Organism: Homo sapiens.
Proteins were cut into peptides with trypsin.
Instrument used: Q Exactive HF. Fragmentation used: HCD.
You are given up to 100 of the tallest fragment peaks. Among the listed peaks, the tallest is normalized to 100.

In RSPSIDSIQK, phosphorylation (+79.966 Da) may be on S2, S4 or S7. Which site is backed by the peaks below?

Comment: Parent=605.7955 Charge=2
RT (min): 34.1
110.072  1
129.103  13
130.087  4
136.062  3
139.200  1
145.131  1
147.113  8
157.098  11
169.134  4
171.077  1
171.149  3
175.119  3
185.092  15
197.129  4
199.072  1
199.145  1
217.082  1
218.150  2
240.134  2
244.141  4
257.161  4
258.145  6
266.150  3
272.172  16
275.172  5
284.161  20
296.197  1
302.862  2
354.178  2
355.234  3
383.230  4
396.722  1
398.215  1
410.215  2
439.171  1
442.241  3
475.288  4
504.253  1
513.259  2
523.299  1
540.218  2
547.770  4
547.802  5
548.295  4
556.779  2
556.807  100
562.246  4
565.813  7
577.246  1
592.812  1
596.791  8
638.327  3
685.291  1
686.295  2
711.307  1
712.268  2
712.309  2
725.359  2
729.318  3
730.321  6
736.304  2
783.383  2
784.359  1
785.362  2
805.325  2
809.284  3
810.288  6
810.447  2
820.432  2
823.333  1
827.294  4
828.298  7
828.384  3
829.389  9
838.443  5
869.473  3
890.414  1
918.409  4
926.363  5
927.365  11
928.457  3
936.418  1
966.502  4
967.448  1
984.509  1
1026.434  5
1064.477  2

The fragment evidence, b2 at 244.141 and y8 at 967.448, agrees with S4 but not with S2. What is seen for y4 at 475.288 and b6 at 736.304 fits S4 and does not fit S7. It is on S4, making the peptide RSPS[+79.9663]IDSIQK.

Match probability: 0.98
Fragment matches:
- y1-H2O, 129.103
- y1-NH3, 130.087
- y1, 147.113
- internal-SP-CO, 157.098
- internal-SP, 185.092
- b2, 244.141
- y2-H2O, 257.161
- y2-NH3, 258.145
- y2, 275.172
- b4-H3PO4, 410.215
- y4, 475.288
- b5-H3PO4, 523.299
- parent-H3PO4++, 556.807
- parent-H2O++, 596.791
- b6-H3PO4, 638.327
- b7-H3PO4, 725.359
- b6, 736.304
- b7-H2O, 805.325
- b7, 823.333
- b8-H3PO4, 838.443
- y8-H3PO4, 869.473
- b8-H2O, 918.409
- b8, 936.418
- b9-H3PO4, 966.502
- y8, 967.448
- b9, 1064.477